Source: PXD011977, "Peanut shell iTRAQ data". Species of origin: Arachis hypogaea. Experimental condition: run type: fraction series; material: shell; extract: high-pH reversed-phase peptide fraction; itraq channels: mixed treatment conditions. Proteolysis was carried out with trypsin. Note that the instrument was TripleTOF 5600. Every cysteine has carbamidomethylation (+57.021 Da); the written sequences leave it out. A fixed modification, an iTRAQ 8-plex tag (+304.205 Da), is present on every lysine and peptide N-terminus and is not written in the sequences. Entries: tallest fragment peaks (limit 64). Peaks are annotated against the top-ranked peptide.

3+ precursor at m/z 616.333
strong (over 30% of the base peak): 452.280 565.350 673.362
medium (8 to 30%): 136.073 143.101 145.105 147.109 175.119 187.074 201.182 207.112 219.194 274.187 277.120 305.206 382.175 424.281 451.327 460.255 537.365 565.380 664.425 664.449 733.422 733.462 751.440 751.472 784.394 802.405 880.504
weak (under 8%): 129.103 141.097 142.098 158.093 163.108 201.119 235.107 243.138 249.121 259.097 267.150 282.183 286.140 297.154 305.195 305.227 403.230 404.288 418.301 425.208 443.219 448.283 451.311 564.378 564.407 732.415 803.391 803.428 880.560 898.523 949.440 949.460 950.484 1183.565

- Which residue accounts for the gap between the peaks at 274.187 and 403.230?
  Taking the difference yields 129.043, in agreement with glutamate (E), residue mass 129.043.

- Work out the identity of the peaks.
  175.12: y1 +R, 274.19: y2 +V, 403.23: y3 +E, 460.26: y4 +G, 673.36: y7 +GGV, 802.41: y8 +E, 949.46: y9 +F, 1183.57: y11 +SF, 452.28: b1 +F, 664.43: b3 +IV, 751.47: b4 +S, 898.52: b5 +F, 158.09: y1-NH3, 443.22: y4-NH3, 784.39: y8-H2O, 733.46: b4-H2O, 424.28: a1, 537.37: a2, 207.11: internal-SF-CO, 235.11: internal-SF, 249.12: internal-FE-CO, 277.12: internal-FE, 286.14: internal-VGE, 382.18: internal-SFF

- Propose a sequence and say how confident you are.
  FIVSFFEGGVGEVR 0.99

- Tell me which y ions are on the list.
  y1, y2, y3, y4, y7, y8, y9 and y11.

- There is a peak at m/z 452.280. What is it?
  The ion at m/z 452.280 is b1, corresponding to the first residue (F), charge 1+.

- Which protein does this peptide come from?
  SMP-30/Gluconolactonase/LRE-like region domain-containing protein (Ahy_B09g096037, A0A444XHY4), residues 61 to 74; number of other genes with the same peptide: 1.

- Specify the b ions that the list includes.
  b1, b3, b4 and b5.